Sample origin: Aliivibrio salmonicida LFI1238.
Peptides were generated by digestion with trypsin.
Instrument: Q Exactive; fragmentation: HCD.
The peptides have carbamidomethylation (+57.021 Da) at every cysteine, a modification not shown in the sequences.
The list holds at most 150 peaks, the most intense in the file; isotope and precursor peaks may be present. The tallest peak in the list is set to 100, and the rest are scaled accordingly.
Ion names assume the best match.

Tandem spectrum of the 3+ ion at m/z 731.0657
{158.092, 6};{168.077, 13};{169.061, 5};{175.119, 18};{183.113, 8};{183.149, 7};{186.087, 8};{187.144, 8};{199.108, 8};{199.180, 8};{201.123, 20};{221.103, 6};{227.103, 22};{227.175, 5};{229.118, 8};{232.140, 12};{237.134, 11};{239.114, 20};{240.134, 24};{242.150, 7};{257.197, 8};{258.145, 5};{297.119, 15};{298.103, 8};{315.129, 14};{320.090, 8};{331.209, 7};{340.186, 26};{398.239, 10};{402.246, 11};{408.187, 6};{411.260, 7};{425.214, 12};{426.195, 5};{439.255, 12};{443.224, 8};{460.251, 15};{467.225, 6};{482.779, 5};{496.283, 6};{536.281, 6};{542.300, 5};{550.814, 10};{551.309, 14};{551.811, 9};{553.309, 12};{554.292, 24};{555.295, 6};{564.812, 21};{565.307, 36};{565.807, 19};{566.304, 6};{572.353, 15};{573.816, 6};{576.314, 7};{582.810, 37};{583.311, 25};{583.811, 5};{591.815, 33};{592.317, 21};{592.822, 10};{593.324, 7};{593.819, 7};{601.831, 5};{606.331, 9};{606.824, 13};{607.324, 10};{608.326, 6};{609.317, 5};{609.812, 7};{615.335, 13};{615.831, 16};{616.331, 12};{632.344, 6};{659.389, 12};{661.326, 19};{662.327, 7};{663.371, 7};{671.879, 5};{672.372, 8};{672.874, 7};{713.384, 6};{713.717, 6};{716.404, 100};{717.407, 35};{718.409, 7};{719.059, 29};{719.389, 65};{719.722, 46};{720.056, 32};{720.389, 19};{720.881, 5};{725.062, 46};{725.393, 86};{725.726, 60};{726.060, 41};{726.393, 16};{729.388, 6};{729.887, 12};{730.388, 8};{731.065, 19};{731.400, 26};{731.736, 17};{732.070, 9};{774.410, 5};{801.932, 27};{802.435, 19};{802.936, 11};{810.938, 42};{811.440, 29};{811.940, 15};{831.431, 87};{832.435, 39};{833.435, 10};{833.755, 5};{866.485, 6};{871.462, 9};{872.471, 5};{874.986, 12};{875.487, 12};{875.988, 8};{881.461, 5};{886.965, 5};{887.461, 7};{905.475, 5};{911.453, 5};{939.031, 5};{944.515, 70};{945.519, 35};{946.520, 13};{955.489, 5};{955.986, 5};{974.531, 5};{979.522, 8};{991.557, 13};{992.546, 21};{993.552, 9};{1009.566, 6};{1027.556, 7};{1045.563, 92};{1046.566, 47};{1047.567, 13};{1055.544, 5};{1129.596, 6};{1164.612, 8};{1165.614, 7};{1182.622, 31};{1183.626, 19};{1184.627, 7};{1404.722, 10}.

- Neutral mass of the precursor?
  It comes to 2190.175 Da, via (m/z − 1.00728) × 3.

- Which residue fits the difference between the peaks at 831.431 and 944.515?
  The residue mass of leucine or isoleucine (L/I) is 113.084, which matches the gap of 113.084.

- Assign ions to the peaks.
  a2 (158.092) | b2-H2O (168.077) | b2-NH3 (169.061) | y1 (175.119) | b2 (186.087) | int PE-CO (199.108) | int LN[+0.9840]-CO (201.123) | int HT-H2O (221.103) | int PE (227.103) | int LN[+0.9840] (229.118) | y2 (232.140) | int VH (237.134) | int HT (239.114) | int EK-H2O (240.134) | int GLA (242.150) | int KK (257.197) | int EK (258.145) | b3-H2O (297.119) | b3-NH3 (298.103) | b3 (315.129) | y3 (331.209) | int PEL (340.186) | y4 (402.246) | b4-H2O (425.214) | b4-NH3 (426.195) | int PELV (439.255) | b4 (443.224) | int HTLN[+0.9840] (467.225) | b9-H2O 2+ (496.283) | b5-H2O (553.309) | b5-NH3 (554.292) | b5-NH3 isotope (555.295) | b10-H2O 2+ (564.812) | b10-NH3 2+ (565.307) | b10-NH3 2+ isotope (565.807) | b10-NH3 2+ 2nd isotope (566.304) | y6 (572.353) | b10 2+ (573.816) | int PELVH (576.314) | y12-H2O 2+ (582.810) | y12-H2O 2+ isotope (583.311) | y12-H2O 2+ 2nd isotope (583.811) | y12 2+ (591.815) | y12 2+ isotope (592.317) | y12 2+ 2nd isotope (592.822) | y12 2+ 3rd isotope (593.324) | b11-H2O 2+ (615.335) | b11-NH3 2+ (615.831) | b11-NH3 2+ isotope (616.331) | y13-H2O 2+ (632.344) | y7 (659.389) | b12-H2O 2+ (671.879) | b12-NH3 2+ (672.372) | b12-NH3 2+ isotope (672.874) | y8 (716.404) | y8 isotope (717.407) | y8 2nd isotope (718.409) | precursor-H2O 3+ (725.062) | precursor-NH3 3+ (725.393) | precursor-NH3 3+ isotope (725.726) | precursor-NH3 3+ 2nd isotope (726.060) | precursor-NH3 3+ 3rd isotope (726.393) | b13-H2O 2+ (729.388) | precursor 3+ (731.065) | precursor 3+ isotope (731.400) | precursor 3+ 2nd isotope (731.736) | precursor 3+ 3rd isotope (732.070) | y16-H2O 2+ (801.932) | y16-H2O 2+ isotope (802.435) | y16-H2O 2+ 2nd isotope (802.936) | y16 2+ (810.938) | y16 2+ isotope (811.440) | y16 2+ 2nd isotope (811.940) | y9 (831.431) | y9 isotope (832.435) | y9 2nd isotope (833.435) | y17 2+ (874.986) | y17 2+ isotope (875.487) | y17 2+ 2nd isotope (875.988) | b17-NH3 2+ (886.965) | b17-NH3 2+ isotope (887.461) | y18 2+ (939.031) | y10 (944.515) | y10 isotope (945.519) | y10 2nd isotope (946.520) | b9-H2O (991.557) | b9-NH3 (992.546) | b9-NH3 isotope (993.552) | b9 (1009.566) | y11-H2O (1027.556) | y11 (1045.563) | y11 isotope (1046.566) | y11 2nd isotope (1047.567) | b10-NH3 (1129.596) | y12-H2O (1164.612) | y12-H2O isotope (1165.614) | y12 (1182.622) | y12 isotope (1183.626) | y12 2nd isotope (1184.627)

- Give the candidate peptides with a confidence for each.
  QGEKKPELVHTLN[+0.9840]GSGLAVGR, 99%